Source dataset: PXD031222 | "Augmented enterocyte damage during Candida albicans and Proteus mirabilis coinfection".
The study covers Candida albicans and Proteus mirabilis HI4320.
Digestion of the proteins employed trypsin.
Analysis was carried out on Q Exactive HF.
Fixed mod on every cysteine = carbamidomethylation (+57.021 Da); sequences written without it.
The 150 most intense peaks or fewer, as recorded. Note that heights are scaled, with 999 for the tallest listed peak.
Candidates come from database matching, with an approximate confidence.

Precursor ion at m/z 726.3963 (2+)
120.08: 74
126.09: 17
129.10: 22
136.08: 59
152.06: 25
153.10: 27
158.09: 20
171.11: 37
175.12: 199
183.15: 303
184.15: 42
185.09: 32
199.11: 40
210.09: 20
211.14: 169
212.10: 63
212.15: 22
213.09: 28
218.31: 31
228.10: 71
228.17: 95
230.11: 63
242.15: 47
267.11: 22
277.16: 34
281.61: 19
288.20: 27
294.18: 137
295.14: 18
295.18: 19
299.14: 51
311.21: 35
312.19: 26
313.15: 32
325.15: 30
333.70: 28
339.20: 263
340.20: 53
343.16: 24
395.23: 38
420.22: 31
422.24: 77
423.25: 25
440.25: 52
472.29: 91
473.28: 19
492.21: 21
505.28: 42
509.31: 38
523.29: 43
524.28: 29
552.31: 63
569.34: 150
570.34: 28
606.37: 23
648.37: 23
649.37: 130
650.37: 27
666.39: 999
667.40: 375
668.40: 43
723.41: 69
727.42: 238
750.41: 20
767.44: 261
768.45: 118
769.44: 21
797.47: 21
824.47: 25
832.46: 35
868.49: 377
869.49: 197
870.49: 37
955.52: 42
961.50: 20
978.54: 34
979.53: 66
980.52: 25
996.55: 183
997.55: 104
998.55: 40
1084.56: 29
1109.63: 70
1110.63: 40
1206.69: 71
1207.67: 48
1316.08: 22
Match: GSTPLQTTPPPSIR
Estimated confidence: 0.99
Other candidates: none
Modified residues: none; Chemical formula: C63H106N18O21; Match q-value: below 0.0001; Protein: Lipoprotein (nlpD, B4F222); Location: 68-81; Taxon: Proteus mirabilis; Precursor neutral mass: 1450.778 Da; Stretches of unproven order: G1-T3, P11-S12
Fragment ions: 158.09 is y1-NH3, 171.11 is TP-CO internal, 175.12 is y1, 183.15 is PL-CO internal, 184.15 is PL-CO internal M+1, 185.09 is PS internal, 199.11 is TP internal, 211.14 is PL internal, 212.10 is QT-H2O internal, 212.15 is PL internal M+1, 228.10 is b3-H2O, 230.11 is QT internal, 242.15 is LQ internal, 288.20 is y2, 294.18 is TPL-H2O internal, 295.18 is TPL-H2O internal M+1, 312.19 is TPL internal, 325.15 is b4-H2O, 339.20 is PLQ internal, 340.20 is PLQ internal M+1, 343.16 is b4, 395.23 is PPSI internal, 440.25 is TPLQ internal, 472.29 is y4, 552.31 is y5-NH3, 569.34 is y5, 570.34 is y5 M+1, 649.37 is y6-NH3, 650.37 is y6-NH3 M+1, 666.39 is y6, 667.40 is y6 M+1, 668.40 is y6 M+2, 750.41 is y7-NH3, 767.44 is y7, 768.45 is y7 M+1, 868.49 is y8, 869.49 is y8 M+1, 978.54 is y9-H2O, 979.53 is y9-NH3, 996.55 is y9, 997.55 is y9 M+1, 998.55 is y9 M+2, 1109.63 is y10, 1110.63 is y10 M+1, 1206.69 is y11